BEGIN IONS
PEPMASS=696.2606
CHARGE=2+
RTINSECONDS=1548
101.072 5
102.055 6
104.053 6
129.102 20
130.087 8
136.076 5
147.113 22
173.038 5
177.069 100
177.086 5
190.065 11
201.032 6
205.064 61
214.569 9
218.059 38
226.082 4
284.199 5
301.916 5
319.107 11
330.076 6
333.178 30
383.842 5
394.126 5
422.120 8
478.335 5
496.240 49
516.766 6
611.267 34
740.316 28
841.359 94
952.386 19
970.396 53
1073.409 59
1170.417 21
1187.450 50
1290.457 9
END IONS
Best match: TCNCETEDYGEK
Confidence: 99%
Could also be: none
Intensity explained: 90%
Backbone bonds with an ion: 10 of 11
Measured neutral mass: 1390.507 Da
Fragment ions: 102.055 = E immonium, 129.102 = y(1)-H2O, 130.087 = y(1)-NH3, 136.076 = Y immonium, 147.113 = y(1), 177.069 = a(2), 190.065 = int CN-CO, 205.064 = b(2), 218.059 = int CN, 319.107 = b(3), 333.178 = y(3), 422.120 = b(4), 496.240 = y(4), 611.267 = y(5), 740.316 = y(6), 841.359 = y(7), 952.386 = y(8)-H2O, 970.396 = y(8), 1073.409 = y(9), 1170.417 = y(10)-NH3, 1187.450 = y(10), 1290.457 = y(11)

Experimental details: The sample under study is from Mus musculus. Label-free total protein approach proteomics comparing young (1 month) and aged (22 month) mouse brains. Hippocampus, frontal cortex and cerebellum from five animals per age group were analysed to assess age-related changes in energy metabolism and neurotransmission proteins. Experimental condition: strain: C57BL/10J; extract: SDS lysate, MED FASP LysC and trypsin digest. The sample was digested using trypsin. Note that the data were acquired on Q Exactive HF with HCD fragmentation.